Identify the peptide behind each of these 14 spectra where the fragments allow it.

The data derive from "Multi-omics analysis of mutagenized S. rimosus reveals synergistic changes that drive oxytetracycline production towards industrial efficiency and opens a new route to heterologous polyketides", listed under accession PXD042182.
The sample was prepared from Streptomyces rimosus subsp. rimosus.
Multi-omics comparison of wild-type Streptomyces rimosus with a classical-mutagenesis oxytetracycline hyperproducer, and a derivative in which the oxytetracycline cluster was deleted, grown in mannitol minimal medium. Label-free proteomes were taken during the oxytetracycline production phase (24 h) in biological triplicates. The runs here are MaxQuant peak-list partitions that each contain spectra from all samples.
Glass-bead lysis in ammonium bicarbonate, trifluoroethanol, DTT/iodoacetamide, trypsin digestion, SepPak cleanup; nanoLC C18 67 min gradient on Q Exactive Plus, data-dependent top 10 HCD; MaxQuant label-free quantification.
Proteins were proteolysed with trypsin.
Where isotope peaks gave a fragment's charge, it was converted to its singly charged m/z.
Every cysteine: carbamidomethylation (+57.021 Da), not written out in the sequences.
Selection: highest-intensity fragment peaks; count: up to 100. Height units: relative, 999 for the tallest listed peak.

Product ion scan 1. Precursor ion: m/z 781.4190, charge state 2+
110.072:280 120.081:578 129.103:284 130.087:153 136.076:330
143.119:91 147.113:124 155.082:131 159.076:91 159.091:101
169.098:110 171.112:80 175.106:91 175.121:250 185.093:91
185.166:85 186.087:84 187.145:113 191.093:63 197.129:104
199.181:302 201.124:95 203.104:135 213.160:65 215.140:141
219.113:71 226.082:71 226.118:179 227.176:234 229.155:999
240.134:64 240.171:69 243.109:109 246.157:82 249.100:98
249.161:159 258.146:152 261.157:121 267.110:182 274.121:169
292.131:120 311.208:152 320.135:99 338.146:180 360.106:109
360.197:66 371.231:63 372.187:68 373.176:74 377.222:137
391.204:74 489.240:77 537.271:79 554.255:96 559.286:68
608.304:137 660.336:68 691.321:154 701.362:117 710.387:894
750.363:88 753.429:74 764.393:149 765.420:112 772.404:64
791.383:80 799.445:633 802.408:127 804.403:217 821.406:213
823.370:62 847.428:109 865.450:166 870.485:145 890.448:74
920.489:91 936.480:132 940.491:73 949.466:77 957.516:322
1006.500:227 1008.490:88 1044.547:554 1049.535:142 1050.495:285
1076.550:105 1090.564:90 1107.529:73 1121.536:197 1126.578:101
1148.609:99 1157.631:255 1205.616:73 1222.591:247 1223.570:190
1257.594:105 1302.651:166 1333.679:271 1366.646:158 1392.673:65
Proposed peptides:
* FSGLLSSAPSVVGNAR | firm
Monoisotopic mass: 1560.8260 Da
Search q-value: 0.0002
From protein: Cyclic 3',5'-adenosine monophosphate phosphodiesterase (SRIMR7_21160, A0ABY3Z3F6)
Organism: Streptomyces rimosus
Measured neutral mass: 1560.823 Da
Fragment ions:
799.445  y8
120.081  imm. F
1044.547  y11
957.516  y10
1157.631  y12
175.121  y1
274.121  b3-H2O
258.146  int. SGL
870.485  y9
292.131  b3
243.109  int. GNA
246.157  y2
940.491  y10-NH3
360.197  y3
240.134  int. SGL-H2O
371.231  int. SGLL

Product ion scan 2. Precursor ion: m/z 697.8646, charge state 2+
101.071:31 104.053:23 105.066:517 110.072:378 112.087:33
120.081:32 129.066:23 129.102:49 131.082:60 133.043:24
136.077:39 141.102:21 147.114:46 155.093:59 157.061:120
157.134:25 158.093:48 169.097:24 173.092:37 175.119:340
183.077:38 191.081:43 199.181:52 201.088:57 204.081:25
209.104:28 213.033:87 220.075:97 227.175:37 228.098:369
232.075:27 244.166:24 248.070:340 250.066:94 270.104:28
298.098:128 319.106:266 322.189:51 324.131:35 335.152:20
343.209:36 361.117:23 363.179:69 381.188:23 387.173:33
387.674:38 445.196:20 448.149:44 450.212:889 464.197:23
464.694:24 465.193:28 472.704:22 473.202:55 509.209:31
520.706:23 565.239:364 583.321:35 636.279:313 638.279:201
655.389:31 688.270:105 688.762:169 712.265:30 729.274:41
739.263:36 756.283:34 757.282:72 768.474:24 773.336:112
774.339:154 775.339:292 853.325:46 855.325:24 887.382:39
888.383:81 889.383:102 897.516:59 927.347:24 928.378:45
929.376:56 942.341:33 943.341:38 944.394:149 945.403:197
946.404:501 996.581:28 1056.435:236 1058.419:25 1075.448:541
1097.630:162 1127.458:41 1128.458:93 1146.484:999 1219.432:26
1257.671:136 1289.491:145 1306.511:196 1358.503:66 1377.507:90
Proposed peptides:
* HCTVELQALPAR | good
Monoisotopic mass: 1393.7136 Da
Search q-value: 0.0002
From protein: Histidine kinase/HSP90-like ATPase domain-containing protein (SRIMR7_34935, A0ABY3ZAN6)
Organism: Streptomyces rimosus
Measured neutral mass: 1393.715 Da
Fragment ions:
110.072  imm. H
175.119  y1
1097.630  y10
1257.671  y11
298.098  b2
897.516  y8
158.093  y1-NH3
343.209  y3
112.087  imm. R-NH3
101.071  imm. Q
655.389  y6
270.104  a2
996.581  y9
768.474  y7
133.043  imm. C(cam)

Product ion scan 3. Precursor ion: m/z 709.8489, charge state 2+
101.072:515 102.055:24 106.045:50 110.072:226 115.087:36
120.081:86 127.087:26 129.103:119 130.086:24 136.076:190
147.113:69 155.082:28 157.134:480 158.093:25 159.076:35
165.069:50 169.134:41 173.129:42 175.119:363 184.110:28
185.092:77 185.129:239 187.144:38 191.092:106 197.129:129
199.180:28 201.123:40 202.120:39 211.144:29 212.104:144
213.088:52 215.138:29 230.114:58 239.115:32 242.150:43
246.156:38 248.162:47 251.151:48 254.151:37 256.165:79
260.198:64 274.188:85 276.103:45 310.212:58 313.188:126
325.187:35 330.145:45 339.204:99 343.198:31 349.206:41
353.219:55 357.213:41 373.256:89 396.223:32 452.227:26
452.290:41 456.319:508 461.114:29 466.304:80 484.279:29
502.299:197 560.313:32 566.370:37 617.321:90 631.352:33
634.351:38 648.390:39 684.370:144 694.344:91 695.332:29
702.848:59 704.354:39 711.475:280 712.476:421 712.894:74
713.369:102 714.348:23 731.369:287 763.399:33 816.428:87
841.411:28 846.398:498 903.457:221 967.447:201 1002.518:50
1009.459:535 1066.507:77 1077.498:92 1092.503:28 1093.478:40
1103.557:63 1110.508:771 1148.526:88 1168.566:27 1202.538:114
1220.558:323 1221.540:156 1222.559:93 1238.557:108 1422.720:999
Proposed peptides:
* VTDVTGWSPSDVR | good
Monoisotopic mass: 1417.6838 Da
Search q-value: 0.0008
From protein: Purine catabolism regulatory protein (pucR6, A0ABY3Z6U3)
Organism: Streptomyces rimosus
Measured neutral mass: 1417.683 Da
Fragment ions:
846.398  b8
175.119  y1
274.188  y2
1103.557  y10
173.129  a2
201.123  b2
452.227  y8++
158.093  y1-NH3

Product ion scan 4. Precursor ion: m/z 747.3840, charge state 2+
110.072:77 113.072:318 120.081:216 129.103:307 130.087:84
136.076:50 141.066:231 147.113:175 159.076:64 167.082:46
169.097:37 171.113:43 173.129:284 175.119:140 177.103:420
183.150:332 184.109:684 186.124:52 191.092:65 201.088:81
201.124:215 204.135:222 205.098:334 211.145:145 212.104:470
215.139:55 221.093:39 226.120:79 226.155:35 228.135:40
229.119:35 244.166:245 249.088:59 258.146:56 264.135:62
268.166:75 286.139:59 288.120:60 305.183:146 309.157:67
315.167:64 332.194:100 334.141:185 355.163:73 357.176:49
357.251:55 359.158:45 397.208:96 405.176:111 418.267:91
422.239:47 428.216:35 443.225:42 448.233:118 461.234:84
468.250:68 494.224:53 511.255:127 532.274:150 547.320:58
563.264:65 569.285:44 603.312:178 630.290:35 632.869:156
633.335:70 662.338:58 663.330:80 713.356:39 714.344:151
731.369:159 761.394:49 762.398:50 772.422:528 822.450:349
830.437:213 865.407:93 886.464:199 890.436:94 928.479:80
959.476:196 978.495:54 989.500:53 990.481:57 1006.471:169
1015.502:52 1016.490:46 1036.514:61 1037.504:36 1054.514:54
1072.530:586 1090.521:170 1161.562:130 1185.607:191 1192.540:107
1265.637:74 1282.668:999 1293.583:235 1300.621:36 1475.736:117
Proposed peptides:
* TDAAAELPPAPDVAR | tentative
Measured neutral mass: 1492.753 Da
Fragment ions:
822.450  y8
175.119  y1
288.120  b3
1016.490  b11-H2O
359.158  b4
443.225  y4-NH3

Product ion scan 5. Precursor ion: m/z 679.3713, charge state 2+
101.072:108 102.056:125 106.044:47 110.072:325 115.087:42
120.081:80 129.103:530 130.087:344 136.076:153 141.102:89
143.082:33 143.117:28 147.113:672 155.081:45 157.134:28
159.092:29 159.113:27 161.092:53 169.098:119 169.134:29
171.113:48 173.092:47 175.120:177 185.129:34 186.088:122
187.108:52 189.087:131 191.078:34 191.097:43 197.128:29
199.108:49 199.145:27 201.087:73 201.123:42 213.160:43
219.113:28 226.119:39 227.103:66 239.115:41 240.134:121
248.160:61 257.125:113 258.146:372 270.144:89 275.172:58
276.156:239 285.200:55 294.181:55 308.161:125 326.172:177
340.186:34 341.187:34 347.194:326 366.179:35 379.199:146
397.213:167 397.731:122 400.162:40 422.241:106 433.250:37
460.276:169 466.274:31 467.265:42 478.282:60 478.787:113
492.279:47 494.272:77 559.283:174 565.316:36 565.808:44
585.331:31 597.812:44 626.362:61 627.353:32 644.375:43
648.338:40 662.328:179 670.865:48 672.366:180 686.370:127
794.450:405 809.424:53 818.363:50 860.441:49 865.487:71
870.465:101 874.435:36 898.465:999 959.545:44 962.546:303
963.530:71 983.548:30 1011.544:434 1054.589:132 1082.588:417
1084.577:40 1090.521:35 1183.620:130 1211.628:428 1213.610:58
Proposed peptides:
* TSVDRIPEIAEK | firm
Monoisotopic mass: 1356.7249 Da
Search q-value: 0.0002
From protein: DNA-binding transcriptional regulator AsnC (SRIMR7_30305, A0ABY3Z8G8)
Organism: Streptomyces rimosus
Measured neutral mass: 1356.728 Da
Fragment ions:
898.465  b8
147.113  y1
129.103  y1-H2O
1011.544  b9
1211.628  b11
1082.588  b10
258.146  y2-H2O
130.087  y1-NH3
347.194  y3
276.156  y2
672.366  b6
559.283  b5
460.276  y4
1054.589  a10
189.087  b2
686.370  y6
102.056  imm. E
169.098  int. SV-H2O
870.465  a8
270.144  b3-H2O
201.087  int. AE
227.103  int. PE
478.282  y8++
161.092  a2
187.108  int. SV
199.108  int. PE-CO
670.865  prec-NH3++
173.092  int. AE-CO
597.812  b11-NH3++
644.375  a6
185.129  int. IA
340.186  int. IPE
585.331  y10++
983.548  a9
157.134  int. IA-CO
159.113  int. SV-CO

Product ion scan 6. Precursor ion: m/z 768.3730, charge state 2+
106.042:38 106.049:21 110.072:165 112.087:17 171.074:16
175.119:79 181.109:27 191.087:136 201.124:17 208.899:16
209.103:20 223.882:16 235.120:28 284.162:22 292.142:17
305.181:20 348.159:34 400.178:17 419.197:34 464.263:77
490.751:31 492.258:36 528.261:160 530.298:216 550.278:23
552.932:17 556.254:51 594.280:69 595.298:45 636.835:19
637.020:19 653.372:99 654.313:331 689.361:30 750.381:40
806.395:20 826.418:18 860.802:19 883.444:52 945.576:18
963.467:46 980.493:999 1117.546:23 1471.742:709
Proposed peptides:
* SLM(ox)AHPGHSANLER | firm
Monoisotopic mass: 1534.7311 Da
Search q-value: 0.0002
From protein: Decarbamoylnovobiocin carbamoyltransferase (novN, A0ABY3YVV6)
Organism: Streptomyces rimosus
Measured neutral mass: 1534.731 Da
Fragment ions:
980.493  y9
110.072  imm. H
528.261  a5
175.119  y1
883.444  y8
556.254  b5
963.467  y9-NH3
492.258  b5-CH4SO
419.197  b4
348.159  b3
490.751  y9++
689.361  y6
235.120  int. HP
181.109  int. AH-CO
1117.546  y10
550.278  y10-H2O++
284.162  b3-CH4SO
209.103  int. AH
826.418  y7
201.124  b2
112.087  imm. R-NH3
292.142  int. HPG

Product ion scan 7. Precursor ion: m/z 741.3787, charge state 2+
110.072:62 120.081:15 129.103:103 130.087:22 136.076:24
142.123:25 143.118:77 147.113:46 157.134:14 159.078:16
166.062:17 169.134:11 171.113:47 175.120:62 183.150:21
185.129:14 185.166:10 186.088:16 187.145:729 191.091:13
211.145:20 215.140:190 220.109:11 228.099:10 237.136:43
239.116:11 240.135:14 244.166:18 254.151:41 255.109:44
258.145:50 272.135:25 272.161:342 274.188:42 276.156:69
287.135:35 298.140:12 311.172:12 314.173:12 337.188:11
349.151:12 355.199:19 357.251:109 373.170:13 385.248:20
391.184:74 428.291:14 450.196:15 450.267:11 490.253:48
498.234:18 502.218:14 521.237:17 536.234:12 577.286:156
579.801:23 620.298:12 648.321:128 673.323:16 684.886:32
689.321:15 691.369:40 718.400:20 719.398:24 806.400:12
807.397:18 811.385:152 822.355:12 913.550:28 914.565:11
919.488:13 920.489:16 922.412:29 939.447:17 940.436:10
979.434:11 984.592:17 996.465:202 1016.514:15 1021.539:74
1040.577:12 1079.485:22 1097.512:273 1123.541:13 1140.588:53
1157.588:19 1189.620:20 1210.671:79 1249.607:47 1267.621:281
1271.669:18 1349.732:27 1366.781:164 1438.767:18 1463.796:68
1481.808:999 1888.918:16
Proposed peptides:
* TIGLTGQYASVDEK | firm
Monoisotopic mass: 1480.7409 Da
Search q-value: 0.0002
From protein: Daunorubicin/doxorubicin resistance ATP-binding protein DrrA (drrA16, A0ABY3Z9W8)
Organism: Streptomyces rimosus
Measured neutral mass: 1480.743 Da
Fragment ions:
187.145  a2
272.161  b3
1267.621  y12
1097.512  y10
996.465  y9
215.140  b2
577.286  y5
811.385  y7
648.321  y6
357.251  a4
129.103  y1-H2O
143.118  int. IG-CO
391.184  y3
276.156  y2
258.145  y2-H2O
490.253  y4
1249.607  y12-H2O
171.113  int. IG
147.113  y1
254.151  b3-H2O
287.135  int. TGQ
922.412  y8-NH3
136.076  imm. Y
130.087  y1-NH3
385.248  b4
244.166  a3
939.447  y8
186.088  int. GQ
159.078  int. TG
373.170  y3-H2O
349.151  int. GQY
979.434  y9-NH3

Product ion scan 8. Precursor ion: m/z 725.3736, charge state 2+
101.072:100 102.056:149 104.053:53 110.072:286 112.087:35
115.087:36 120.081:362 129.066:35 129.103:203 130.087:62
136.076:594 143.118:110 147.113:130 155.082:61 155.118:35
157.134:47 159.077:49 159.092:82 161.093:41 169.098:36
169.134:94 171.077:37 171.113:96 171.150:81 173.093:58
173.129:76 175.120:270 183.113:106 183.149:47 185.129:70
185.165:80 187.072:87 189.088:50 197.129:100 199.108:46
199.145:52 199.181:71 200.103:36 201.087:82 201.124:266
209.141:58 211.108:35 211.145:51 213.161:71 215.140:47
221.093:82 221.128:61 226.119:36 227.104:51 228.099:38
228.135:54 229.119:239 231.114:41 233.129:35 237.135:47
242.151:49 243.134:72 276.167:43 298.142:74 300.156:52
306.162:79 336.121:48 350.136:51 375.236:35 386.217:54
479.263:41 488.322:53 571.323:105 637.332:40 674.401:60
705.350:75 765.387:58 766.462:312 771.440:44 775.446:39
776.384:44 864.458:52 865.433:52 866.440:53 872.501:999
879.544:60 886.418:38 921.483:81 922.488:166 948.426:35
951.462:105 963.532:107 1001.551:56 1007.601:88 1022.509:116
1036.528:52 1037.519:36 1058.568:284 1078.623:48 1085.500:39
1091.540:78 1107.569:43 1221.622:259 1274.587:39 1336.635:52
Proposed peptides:
* LDYGEPTWLVTR | firm
Monoisotopic mass: 1448.7300 Da
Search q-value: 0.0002
From protein: Cytochrome P450 107B1 (SRIMR7_16755, A0ABY3Z123)
Organism: Streptomyces rimosus
Measured neutral mass: 1448.733 Da
Fragment ions:
872.501  y7
136.076  imm. Y
1058.568  y9
175.120  y1
201.124  a2
1221.622  y10
229.119  b2
102.056  imm. E
159.092  imm. W
674.401  y5
1001.551  y8
488.322  y4
350.136  int. YGE
336.121  int. DYG
276.167  y2
775.446  y6
211.108  b2-H2O
112.087  imm. R-NH3
375.236  y3

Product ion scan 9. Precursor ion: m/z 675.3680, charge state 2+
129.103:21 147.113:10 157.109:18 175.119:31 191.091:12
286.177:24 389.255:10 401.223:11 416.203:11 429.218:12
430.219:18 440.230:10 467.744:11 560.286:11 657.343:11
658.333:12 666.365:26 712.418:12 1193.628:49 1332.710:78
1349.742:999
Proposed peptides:
* RPPSAEPQAAVAR | good
Monoisotopic mass: 1348.7211 Da
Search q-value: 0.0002
From protein: Uncharacterized protein (SRIMR7_36660, A0ABY3ZBM2)
Organism: Streptomyces rimosus
Measured neutral mass: 1348.721 Da
Fragment ions:
1193.628  y12
175.119  y1
666.365  prec-H2O++
157.109  y1-H2O
712.418  y7
467.744  b9++

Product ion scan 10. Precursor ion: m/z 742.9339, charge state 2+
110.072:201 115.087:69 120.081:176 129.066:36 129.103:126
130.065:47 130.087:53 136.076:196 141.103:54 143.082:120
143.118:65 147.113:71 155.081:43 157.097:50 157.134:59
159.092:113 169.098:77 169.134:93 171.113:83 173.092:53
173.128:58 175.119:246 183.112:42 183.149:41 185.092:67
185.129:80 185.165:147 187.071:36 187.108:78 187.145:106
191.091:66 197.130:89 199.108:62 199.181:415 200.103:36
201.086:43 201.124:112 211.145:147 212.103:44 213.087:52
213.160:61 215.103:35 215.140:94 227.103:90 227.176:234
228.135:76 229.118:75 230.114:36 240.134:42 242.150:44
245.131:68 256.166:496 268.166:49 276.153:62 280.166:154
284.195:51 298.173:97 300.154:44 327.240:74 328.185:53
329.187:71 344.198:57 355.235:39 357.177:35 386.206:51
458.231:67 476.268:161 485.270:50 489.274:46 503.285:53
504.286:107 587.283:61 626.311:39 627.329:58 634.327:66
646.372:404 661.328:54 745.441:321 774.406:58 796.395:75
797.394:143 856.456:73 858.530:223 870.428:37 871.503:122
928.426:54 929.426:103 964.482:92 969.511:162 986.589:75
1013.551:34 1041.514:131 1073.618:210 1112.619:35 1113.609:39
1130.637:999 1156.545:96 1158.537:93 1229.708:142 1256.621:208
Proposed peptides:
* AALVGSQLVGIGMLR | firm
Monoisotopic mass: 1483.8545 Da
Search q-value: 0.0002
From protein: Transcriptional regulator, TetR family (SRIMR7_21650, A0ABY3Z365)
Organism: Streptomyces rimosus
Measured neutral mass: 1483.853 Da
Fragment ions:
1130.637  y11
256.166  b3
646.372  y6
745.441  y7
175.119  y1
858.530  y8
1073.618  y10
476.268  y4
1229.708  y12
143.082  b2
228.135  int. GIG
986.589  y9
327.240  a4
115.087  a2
386.206  int. GSQL
284.195  int. ALV
1113.609  y11-NH3
355.235  b4
1112.619  y11-H2O

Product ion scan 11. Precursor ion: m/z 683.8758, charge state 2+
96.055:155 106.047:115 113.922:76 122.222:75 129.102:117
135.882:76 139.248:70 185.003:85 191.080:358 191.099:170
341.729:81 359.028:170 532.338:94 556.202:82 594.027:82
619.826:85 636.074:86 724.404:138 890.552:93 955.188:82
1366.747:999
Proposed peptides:
* KADAEKHIQAGAK | tentative
Measured neutral mass: 1365.737 Da
Fragment ions:
1366.747  prec
724.404  y7
129.102  y1-H2O
619.826  y12++

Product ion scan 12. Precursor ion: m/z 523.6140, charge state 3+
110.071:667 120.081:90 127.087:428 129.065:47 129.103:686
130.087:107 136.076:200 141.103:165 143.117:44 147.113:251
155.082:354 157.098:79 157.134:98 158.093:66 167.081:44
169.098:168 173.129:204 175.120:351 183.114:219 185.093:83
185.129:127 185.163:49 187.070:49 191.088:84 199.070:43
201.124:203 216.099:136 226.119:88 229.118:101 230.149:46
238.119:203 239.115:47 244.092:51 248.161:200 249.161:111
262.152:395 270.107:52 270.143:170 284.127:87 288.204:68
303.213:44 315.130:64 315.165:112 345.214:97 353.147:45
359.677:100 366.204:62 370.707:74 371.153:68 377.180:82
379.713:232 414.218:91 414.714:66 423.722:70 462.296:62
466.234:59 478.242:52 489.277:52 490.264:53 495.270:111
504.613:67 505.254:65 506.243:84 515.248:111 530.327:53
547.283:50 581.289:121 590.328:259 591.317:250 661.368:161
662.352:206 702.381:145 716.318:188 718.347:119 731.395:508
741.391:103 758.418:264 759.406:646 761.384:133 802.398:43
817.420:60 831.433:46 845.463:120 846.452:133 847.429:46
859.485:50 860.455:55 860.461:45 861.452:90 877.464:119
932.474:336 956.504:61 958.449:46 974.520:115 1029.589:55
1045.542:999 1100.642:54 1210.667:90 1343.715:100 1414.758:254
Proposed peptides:
* GPADQAGLKPGDTITK | firm
Monoisotopic mass: 1567.8206 Da
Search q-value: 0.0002
Measured neutral mass: 1567.820 Da
Fragment ions:
129.103  y1-H2O
731.395  y7
127.087  a2
155.082  b2
1414.758  y14
147.113  y1
248.161  y2
974.520  b11-H2O
130.087  y1-NH3
1343.715  y13
1210.667  y12-H2O
226.119  b3
366.204  y7++
462.296  y4
1029.589  y10
1100.642  y11
859.485  y8
230.149  y2-H2O

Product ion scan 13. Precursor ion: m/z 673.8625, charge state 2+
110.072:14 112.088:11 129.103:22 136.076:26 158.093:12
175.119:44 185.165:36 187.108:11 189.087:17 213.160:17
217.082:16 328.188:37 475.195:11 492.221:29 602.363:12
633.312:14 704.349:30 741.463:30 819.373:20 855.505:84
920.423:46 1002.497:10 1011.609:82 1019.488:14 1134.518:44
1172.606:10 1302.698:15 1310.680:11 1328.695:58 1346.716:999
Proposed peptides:
* YGDRPGVVGTLGR | good
Monoisotopic mass: 1345.7102 Da
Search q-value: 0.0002
From protein: D-3-phosphoglycerate dehydrogenase (serA1, A0ABY3YXS1)
Organism: Streptomyces rimosus
Measured neutral mass: 1345.710 Da
Fragment ions:
1346.716  prec
855.505  y9
1011.609  y10
175.119  y1
492.221  b4
136.076  imm. Y
158.093  y1-NH3
602.363  y6
112.088  imm. R-NH3
475.195  b4-NH3
1172.606  b12
1002.497  b10

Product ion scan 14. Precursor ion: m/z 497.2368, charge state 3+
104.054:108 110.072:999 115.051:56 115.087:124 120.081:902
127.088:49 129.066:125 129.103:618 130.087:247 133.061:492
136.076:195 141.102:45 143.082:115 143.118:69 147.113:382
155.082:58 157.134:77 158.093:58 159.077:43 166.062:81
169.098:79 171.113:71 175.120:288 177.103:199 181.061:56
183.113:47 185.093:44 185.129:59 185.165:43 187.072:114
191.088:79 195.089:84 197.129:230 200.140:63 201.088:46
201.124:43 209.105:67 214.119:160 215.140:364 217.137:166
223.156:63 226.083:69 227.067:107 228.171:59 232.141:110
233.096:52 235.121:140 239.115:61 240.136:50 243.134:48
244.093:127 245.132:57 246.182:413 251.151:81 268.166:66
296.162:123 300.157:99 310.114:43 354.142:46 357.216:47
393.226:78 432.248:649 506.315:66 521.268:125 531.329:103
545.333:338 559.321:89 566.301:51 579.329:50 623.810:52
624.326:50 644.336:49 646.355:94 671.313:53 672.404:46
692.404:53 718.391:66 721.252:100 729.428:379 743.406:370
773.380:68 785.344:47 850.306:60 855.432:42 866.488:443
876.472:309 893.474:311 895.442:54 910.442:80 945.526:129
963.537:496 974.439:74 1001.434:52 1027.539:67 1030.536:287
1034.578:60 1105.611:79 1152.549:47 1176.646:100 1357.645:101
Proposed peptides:
* DQDTHGGSFLGEVK | firm
Monoisotopic mass: 1488.6845 Da
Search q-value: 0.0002
From protein: ABC-2 family transporter protein (SRIMR7_32620, A0ABY3ZAV4)
Organism: Streptomyces rimosus
Measured neutral mass: 1488.689 Da
Fragment ions:
110.072  imm. H
120.081  imm. F
432.248  y4
129.103  y1-H2O
246.182  y2
147.113  y1
545.333  y5
893.474  y9
1030.536  y10
130.087  y1-NH3
244.093  b2
227.067  b2-NH3
1357.645  y13-NH3
300.157  int. LGE
226.083  b2-H2O
228.171  y2-H2O
692.404  y6
623.810  y12++
566.301  y11++
357.216  y3-H2O
354.142  int. DTH